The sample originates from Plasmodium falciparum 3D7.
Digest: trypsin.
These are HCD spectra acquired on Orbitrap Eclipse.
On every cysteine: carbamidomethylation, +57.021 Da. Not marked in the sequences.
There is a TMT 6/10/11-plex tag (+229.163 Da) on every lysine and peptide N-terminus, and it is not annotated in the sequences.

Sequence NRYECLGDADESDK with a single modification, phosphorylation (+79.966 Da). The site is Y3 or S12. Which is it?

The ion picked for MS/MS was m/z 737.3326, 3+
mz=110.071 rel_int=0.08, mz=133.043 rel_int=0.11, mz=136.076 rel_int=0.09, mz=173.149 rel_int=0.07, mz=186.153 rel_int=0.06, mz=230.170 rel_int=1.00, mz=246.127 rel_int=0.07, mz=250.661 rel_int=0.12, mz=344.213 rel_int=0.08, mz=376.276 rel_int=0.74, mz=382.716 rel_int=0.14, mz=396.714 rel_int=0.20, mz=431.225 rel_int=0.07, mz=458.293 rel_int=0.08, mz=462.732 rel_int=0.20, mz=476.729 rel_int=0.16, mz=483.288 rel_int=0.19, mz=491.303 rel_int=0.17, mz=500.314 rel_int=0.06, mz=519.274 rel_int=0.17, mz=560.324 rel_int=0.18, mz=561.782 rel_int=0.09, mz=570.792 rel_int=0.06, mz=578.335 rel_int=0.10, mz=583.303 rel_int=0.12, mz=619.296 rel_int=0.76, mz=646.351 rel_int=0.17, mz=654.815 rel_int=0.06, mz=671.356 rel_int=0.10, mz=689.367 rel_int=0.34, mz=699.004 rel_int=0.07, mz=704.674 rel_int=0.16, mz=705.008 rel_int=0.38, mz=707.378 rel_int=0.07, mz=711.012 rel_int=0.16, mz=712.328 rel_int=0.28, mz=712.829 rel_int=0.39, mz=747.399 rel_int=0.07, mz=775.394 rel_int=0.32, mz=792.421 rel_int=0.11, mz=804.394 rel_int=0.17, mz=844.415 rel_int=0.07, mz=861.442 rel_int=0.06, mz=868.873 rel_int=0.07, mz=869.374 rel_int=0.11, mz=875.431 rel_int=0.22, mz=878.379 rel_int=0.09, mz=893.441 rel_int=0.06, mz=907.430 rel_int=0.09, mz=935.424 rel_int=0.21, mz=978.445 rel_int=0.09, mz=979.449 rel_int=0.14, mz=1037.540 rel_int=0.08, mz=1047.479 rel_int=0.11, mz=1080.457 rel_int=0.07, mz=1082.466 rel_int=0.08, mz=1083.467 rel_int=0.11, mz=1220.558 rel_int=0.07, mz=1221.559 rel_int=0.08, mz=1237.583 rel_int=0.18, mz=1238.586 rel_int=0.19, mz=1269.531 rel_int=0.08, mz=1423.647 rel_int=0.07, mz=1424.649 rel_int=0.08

Modification site S12, peptide NRYECLGDADES(+79.97)DK. It is S12, and not Y3, that fits b4^2 at 396.714, b8^2 at 619.296 and b10^2 at 712.328.

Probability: 0.99
Fragment ions: cleaved tag at 230.170, b8^2 at 619.296, y1 at 376.276, b10^2 isotope at 712.829, precursor-H3PO4^3 isotope at 705.008, y4-H3PO4 at 689.367, b4-NH3 at 775.394, b10^2 at 712.328, y6-H3PO4 at 875.431, b5-NH3 at 935.424, b4^2 at 396.714, b2-NH3 at 483.288, b8 isotope at 1238.586, y3-H3PO4 at 560.324, b8 at 1237.583, y2 at 491.303, b3-NH3 at 646.351, y5-H3PO4 at 804.394, b5^2 at 476.729, precursor-H3PO4^3 at 704.674, b2^2 at 250.661, imm. C(cam) at 133.043, b4 at 792.421, b13-H3PO4^2 isotope at 869.374, y8-H3PO4 at 1047.479, b7^2 at 561.782, imm. Y at 136.076, b10 isotope at 1424.649, b1 at 344.213, b8-NH3 isotope at 1221.559, b10 at 1423.647, b8-NH3 at 1220.558, b13-H3PO4^2 at 868.873, b9^2 at 654.815, b2 at 500.314